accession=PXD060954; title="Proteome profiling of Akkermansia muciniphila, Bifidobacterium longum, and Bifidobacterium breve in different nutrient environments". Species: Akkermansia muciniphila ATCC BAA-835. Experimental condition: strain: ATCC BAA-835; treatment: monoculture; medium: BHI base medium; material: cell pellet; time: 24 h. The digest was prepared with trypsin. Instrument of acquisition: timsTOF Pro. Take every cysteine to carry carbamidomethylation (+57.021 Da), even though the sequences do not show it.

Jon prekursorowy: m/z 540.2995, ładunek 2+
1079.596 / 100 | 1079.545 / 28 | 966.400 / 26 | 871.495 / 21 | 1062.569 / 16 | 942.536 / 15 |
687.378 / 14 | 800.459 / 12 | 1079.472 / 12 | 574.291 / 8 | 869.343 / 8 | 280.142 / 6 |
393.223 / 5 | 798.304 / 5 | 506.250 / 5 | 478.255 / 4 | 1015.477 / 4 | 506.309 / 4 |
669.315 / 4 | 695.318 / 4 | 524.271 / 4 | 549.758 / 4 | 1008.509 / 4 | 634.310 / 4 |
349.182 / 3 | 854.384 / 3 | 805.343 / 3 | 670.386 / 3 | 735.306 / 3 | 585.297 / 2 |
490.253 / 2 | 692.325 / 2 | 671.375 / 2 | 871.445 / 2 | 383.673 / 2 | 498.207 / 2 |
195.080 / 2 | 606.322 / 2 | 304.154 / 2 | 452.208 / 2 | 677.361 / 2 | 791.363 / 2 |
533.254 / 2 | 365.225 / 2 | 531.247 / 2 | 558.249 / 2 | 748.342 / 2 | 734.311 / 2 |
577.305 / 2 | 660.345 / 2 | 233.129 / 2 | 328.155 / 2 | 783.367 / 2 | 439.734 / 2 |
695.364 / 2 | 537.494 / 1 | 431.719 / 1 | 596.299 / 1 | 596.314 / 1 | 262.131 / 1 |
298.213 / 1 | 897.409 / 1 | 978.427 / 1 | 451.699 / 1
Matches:
  HAALLGNVER (confidence 99%)
Modifications: none; Molecular formula: C46H78N16O14; Precursor mass error: -3.6 ppm; Matched intensity: 49%; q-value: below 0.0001; From protein: Pyruvate formate-lyase-activating enzyme (Amuc_1542, B2ULH6); Residues: 199-208; Species: Akkermansia muciniphila; Measured neutral mass: 1078.584 Da; Order taken from the database: G6-N7, V8-R10
Marked peaks: 574.291 y5, 687.378 y6 +L, 800.459 y7 +L, 871.495 y8 +A, 942.536 y9 +A, 280.142 b3 +HAA, 393.223 b4 +L, 506.309 b5 +L, 677.361 b7 +GN, 262.131 b3-H2O, 660.345 b7-NH3, 365.225 a4, 1079.596 precursor, 298.213 int(ALL)